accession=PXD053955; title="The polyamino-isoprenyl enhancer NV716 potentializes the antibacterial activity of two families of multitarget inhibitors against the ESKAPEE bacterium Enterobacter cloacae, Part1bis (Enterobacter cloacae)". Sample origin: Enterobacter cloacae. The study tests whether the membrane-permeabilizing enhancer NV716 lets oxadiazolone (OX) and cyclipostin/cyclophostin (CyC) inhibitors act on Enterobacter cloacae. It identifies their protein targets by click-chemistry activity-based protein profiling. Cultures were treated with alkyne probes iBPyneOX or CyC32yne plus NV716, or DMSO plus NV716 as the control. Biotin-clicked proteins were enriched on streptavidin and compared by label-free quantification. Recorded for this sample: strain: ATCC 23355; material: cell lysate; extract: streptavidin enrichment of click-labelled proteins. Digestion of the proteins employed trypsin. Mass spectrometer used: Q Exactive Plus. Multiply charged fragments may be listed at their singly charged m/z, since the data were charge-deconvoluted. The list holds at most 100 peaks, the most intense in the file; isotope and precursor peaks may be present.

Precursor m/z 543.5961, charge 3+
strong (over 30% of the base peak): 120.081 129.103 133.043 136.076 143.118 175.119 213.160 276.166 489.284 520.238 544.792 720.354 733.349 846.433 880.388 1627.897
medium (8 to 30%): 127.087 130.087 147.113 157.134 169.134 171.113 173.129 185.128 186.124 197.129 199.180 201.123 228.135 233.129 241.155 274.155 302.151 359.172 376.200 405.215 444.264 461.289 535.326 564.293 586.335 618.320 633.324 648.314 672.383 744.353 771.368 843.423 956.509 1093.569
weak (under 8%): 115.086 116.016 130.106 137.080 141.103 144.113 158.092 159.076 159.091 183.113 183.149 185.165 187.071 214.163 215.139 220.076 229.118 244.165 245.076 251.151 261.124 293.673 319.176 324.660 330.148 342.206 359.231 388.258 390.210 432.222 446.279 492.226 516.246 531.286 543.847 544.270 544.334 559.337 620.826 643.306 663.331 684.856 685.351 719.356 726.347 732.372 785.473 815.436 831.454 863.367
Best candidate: K[+43.0058]FGIPYC[+57.0215]SIDETR - possible; [+43.0058]-KFGIPYC[+57.0215]SIDETR - unlikely
The doubt is over which residue is modified.
Observed mass: 1627.766 Da
Fragment annotation for the first candidate: 175.12 = y1, 276.17 = y2, 405.22 = y3, 520.24 = y4, 633.32 = y5, 720.35 = y6, 880.39 = y7, 319.18 = b2, 376.20 = b3, 489.28 = b4, 586.34 = b5, 293.67 = b5(2+), 158.09 = y1-17, 863.37 = y7-17, 302.15 = b2-17, 359.17 = b3-17, 732.37 = b6-17, 144.11 = a1, 461.29 = a4, 120.08 = immonium F, 133.04 = immonium C(cam), 136.08 = immonium Y, 137.08 = immonium Y M+1